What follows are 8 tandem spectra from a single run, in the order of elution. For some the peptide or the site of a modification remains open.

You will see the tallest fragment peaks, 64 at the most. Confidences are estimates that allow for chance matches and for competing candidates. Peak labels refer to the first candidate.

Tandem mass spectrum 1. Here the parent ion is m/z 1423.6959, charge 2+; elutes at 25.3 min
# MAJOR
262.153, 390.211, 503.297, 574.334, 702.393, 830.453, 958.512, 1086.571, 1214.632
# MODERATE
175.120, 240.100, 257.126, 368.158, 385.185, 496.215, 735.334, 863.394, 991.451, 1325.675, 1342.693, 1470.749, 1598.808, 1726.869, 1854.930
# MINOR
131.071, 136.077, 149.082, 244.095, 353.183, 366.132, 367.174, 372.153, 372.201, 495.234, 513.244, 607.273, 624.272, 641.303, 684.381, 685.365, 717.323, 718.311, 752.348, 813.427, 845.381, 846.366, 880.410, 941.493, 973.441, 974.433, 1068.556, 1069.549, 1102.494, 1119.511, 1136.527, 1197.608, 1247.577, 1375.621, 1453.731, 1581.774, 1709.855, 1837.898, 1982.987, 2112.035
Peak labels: 136.08: imm(Y), 175.12: y1, 244.10: int. DQ, 257.13: int. QQ, 262.15: y2, 366.13: int. SYD, 372.15: int. DQQ, 372.20: y3-18, 385.19: int. QQQ, 390.21: y3, 503.30: y4, 513.24: int. QQQQ, 574.33: y5, 607.27: b5, 684.38: y6-18, 685.37: y6-17, 702.39: y6, 717.32: b6-18, 718.31: b6-17, 735.33: b6, 813.43: y7-17, 830.45: y7, 845.38: b7-18, 846.37: b7-17, 863.39: b7, 941.49: y8-17, 958.51: y8, 973.44: b8-18, 974.43: b8-17, 991.45: b8, 1068.56: y9-18, 1069.55: y9-17, 1086.57: y9, 1102.49: b9-17, 1119.51: b9, 1197.61: y10-17, 1214.63: y10, 1247.58: b10, 1325.68: y11-17, 1342.69: y11, 1375.62: b11, 1453.73: y12-17, 1470.75: y12, 1581.77: y13-17, 1598.81: y13, 1709.86: y14-17, 1726.87: y14, 1837.90: y15-17, 1854.93: y15, 1982.99: y16
Peptide candidates: {"LSYDQQQQQQQQQQQQQQALQSR at M+1": "very strong"}

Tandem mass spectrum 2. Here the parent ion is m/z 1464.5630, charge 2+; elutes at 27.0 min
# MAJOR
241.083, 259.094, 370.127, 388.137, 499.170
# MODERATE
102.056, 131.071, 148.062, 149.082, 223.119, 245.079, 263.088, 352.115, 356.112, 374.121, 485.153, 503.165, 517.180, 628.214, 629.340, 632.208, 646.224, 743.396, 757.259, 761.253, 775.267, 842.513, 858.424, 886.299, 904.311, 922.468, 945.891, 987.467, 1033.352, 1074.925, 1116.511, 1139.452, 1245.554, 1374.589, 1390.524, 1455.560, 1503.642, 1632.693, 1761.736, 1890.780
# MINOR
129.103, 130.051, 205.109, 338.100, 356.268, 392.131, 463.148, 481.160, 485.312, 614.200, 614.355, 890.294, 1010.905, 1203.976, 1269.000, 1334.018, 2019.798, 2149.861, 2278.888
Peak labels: 102.06: imm(E), 130.05: y1-18, 148.06: y1, 245.08: y2-18, 263.09: y2, 356.27: b3, 370.13: int. EEE-18, 374.12: y3-18, 388.14: int. EEE, 392.13: y3, 485.31: b4, 503.17: y4-18, 517.18: int. EEEE, 614.36: b5, 632.21: y5-18, 743.40: b6, 761.25: y6-18, 858.42: b7, 890.29: y7-18, 945.89: b15^2, 987.47: b8, 1074.93: b17^2, 1116.51: b9, 1139.45: b18^2, 1203.98: b19^2, 1245.55: b10, 1374.59: b11, 1390.52: b22^2, 1455.56: precursor-17^2, 1503.64: b12, 1632.69: b13, 1761.74: b14, 1890.78: b15, 2019.80: b16
Peptide candidates: {"KKVEEEDEEEEEEEEEEEEEEDE at M+1": "very strong"}

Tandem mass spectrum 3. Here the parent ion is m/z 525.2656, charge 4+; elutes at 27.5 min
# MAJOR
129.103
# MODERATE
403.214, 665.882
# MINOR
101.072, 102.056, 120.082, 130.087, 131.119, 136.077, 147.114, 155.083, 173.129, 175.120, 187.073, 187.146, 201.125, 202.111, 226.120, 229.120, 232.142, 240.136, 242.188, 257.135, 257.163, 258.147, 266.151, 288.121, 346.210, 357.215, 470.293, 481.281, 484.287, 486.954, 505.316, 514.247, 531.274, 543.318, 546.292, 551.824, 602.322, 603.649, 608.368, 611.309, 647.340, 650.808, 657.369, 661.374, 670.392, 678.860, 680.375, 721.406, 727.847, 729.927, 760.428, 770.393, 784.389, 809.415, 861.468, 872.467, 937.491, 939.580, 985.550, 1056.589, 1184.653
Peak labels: 101.07: imm(Q), 102.06: imm(E), 173.13: a2, 175.12: y1, 201.13: b2, 202.11: y3^2, 226.12: int. APG, 266.15: int. PPA, 403.21: y3, 514.25: y4-17, 531.27: y4, 650.81: b11^2, 678.86: b13-98^2, 727.85: b13^2, 784.39: b14^2, 937.49: b8-98
Peptide candidates: {"ISPEERRS(ph)PPAPGLQPMR": "moderate", "IS(ph)PEERRSPPAPGLQPMR": "very weak"}
The doubt is over which residue is modified.

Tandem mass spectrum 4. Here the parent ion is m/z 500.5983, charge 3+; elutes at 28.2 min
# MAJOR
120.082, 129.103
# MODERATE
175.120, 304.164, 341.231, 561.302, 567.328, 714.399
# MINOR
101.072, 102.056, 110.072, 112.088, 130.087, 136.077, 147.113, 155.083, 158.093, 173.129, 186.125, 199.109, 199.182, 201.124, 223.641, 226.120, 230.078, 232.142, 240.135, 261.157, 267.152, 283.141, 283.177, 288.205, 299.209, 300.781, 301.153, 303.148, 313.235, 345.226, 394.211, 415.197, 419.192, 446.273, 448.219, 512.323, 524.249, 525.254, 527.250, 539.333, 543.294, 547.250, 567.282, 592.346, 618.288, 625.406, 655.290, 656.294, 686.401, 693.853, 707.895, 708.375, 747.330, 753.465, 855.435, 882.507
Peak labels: 101.07: imm(Q), 102.06: imm(E), 112.09: imm(R-17), 158.09: y1-17, 175.12: y1, 199.18: a2, 304.16: y2, 419.19: y3, 512.32: b4, 547.25: y4, 618.29: y5, 625.41: b5, 693.85: y11^2, 747.33: y6, 753.47: b6, 882.51: b7
Peptide candidates: {"LLRELQEAQN(deam)ER": "strong"}

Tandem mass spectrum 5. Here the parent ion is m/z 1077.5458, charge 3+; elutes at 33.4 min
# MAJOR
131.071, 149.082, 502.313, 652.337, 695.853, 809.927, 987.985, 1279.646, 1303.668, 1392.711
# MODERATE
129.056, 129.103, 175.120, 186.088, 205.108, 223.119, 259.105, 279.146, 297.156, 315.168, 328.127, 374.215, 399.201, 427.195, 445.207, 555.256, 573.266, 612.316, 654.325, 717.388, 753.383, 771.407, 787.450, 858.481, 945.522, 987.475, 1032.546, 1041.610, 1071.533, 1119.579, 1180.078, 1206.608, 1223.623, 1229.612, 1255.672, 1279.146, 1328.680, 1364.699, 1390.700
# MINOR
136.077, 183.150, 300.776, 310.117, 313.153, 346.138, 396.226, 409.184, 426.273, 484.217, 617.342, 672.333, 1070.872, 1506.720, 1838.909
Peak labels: 175.12: y1, 259.11: b4, 315.17: int. DKA, 328.13: b5-18, 346.14: b5, 374.22: y3, 427.20: b6-18, 445.21: b6, 484.22: b7-18, 502.31: y4, 555.26: b8-18, 573.27: b8, 617.34: y5, 652.34: y13^2, 654.33: b9-18, 672.33: b9, 695.85: y14^2, 771.41: b10, 787.45: y7, 858.48: y8, 945.52: y9, 987.48: y19^2, 987.99: y19^2 isotope, 1032.55: y10, 1070.87: precursor-18^3, 1119.58: y11, 1180.08: y22^2, 1206.61: y12, 1229.61: y23^2, 1255.67: b14, 1279.15: y24^2, 1279.65: y24^2 isotope, 1303.67: y13, 1328.68: y25^2, 1390.70: y14, 1392.71: y27^2, 1838.91: b19
Peptide candidates: {"SGGGSVGAVVVKQEPLEEDSPSSSSAGLDKAQR at M+2": "very strong"}

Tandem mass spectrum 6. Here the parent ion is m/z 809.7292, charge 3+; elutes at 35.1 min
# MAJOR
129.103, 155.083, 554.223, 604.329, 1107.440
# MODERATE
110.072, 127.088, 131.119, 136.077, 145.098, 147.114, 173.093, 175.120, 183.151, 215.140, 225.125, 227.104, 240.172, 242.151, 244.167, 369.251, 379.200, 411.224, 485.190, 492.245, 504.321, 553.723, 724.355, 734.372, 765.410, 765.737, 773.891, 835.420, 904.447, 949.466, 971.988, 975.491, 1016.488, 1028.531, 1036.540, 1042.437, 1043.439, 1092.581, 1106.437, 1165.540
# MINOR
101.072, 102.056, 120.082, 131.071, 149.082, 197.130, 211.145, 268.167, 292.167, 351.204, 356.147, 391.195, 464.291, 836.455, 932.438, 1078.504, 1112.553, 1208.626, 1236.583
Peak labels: 102.06: imm(E), 136.08: imm(Y), 175.12: y1, 292.17: b2, 391.20: y3, 492.25: y4, 504.32: b4, 734.37: y6, 835.42: y7, 932.44: y8-17, 949.47: y8, 1078.50: y9, 1165.54: y10, 1236.58: y11
Peptide candidates: {"YKLVPEEETTASENTEITSER at M+1": "very strong"}

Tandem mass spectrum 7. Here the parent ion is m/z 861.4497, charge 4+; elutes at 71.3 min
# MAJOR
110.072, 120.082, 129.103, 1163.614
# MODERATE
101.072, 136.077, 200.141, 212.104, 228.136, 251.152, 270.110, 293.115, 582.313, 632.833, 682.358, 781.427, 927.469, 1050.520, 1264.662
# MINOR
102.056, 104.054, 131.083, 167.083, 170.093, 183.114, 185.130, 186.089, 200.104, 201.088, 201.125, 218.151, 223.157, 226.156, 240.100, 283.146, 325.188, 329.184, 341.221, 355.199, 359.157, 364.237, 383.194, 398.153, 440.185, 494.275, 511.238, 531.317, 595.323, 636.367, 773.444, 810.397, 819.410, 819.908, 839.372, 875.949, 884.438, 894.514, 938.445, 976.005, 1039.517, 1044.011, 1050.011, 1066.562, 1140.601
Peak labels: 101.07: imm(Q), 102.06: a1, 104.05: imm(M), 110.07: imm(H), 136.08: imm(Y), 183.11: int. VT-18, 185.13: int. LA, 200.10: int. AQ, 200.14: int. QV-28, 201.09: int. AE, 201.13: int. VT, 223.16: int. HL-28, 228.14: int. QV, 251.15: int. HL, 270.11: int. PGD, 329.18: int. QVT, 355.20: int. VTPG, 383.19: int. PGDI, 398.15: b3, 494.28: y4, 511.24: b4, 582.31: y11^2, 595.32: y5, 632.83: y12^2, 682.36: y6, 781.43: y7, 810.40: b14-18^2, 819.41: b14^2, 819.91: b14^2 isotope, 839.37: b7, 875.95: b15^2, 894.51: y8, 938.45: b8, 1039.52: b18^2, 1066.56: y10, 1163.61: y11, 1264.66: y12
Peptide candidates: {"EMHLAEQVTNNLKELAQQVTPGDIVSTYGVR at M+2": "strong"}

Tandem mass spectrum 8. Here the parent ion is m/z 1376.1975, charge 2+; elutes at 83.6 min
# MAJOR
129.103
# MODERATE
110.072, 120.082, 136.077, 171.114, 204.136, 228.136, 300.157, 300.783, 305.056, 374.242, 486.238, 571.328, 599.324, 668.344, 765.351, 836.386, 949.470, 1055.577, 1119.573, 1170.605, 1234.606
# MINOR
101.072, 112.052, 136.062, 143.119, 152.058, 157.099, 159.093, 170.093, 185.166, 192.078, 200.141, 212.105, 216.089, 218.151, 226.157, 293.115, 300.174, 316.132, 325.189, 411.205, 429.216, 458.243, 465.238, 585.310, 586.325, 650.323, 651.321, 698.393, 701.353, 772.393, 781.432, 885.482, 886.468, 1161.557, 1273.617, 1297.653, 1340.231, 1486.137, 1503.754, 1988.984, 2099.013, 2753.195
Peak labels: 129.10: y1-18, 136.08: imm(Y), 143.12: a2, 159.09: imm(W), 171.11: b2, 204.14: y2, 228.14: int. GLG, 300.16: b3, 374.24: y4, 411.21: int. LEW-18, 429.22: int. LEW, 458.24: a4, 486.24: b4, 571.33: a5, 586.33: y6-64, 599.32: b5, 650.32: y6, 651.32: y6 isotope, 698.39: b6, 701.35: y7-64, 765.35: y7, 772.39: y8-64, 836.39: y8, 949.47: y9, 1055.58: y11-64, 1119.57: y11, 1170.61: y12-64, 1234.61: y12
Peptide candidates: {"GLEWLVSLYNNNLN(deam)GILADEM(ox)GLGK at M+1": "strong"}

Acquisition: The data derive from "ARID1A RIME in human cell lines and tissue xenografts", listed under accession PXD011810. The sample was obtained from Homo sapiens. Conditions of this sample: treatment: BRG1 immunoprecipitation; extract: chromatin-bound proteins (RIME); method: Q Exactive HF, data-dependent MS2, label-free. The peptides come from proteins digested with trypsin. Ions fragmented via HCD.